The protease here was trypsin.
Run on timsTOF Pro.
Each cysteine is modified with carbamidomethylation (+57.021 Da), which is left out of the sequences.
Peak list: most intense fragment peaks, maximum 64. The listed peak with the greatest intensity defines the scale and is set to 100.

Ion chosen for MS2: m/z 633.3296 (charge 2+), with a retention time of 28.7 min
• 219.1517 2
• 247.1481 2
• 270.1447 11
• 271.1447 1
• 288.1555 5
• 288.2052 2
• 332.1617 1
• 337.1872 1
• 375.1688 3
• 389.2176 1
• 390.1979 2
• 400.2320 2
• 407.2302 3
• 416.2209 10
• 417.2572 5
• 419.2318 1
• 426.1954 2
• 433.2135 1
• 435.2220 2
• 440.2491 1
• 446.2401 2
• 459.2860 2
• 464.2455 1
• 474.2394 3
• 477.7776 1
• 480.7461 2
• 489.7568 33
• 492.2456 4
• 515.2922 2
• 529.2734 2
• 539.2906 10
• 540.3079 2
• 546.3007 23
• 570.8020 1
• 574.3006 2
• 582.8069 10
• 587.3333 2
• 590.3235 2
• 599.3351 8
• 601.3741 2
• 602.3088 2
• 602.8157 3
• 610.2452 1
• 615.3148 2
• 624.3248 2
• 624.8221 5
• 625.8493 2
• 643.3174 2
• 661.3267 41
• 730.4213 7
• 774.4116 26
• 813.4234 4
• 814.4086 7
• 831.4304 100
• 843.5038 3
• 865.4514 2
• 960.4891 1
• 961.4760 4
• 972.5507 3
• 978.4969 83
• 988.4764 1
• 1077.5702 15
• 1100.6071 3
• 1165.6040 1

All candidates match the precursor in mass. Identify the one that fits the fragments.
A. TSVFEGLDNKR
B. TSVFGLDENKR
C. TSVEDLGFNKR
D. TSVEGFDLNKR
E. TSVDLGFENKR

B (TSVFGLDENKR). Matches among the b and y ions: 10 for A, 14 for B, 7 for C, 7 for D and 8 for E.

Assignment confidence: 99%
Assigned peaks: 270.1447 [b3-H2O], 288.1555 [b3], 400.2320 [y3-NH3], 407.2302 [a4], 416.2209 [y7^2], 417.2572 [y3], 435.2220 [b4], 474.2394 [b5-H2O], 480.7461 [y8-H2O^2], 489.7568 [y8^2], 492.2456 [b5], 529.2734 [y4-NH3], 539.2906 [y9^2], 546.3007 [y4], 582.8069 [y10^2], 624.3248 [parent-H2O^2], 624.8221 [parent-NH3^2], 643.3174 [y5-H2O], 661.3267 [y5], 774.4116 [y6], 813.4234 [y7-H2O], 814.4086 [y7-NH3], 831.4304 [y7], 960.4891 [y8-H2O], 961.4760 [y8-NH3], 978.4969 [y8], 1077.5702 [y9]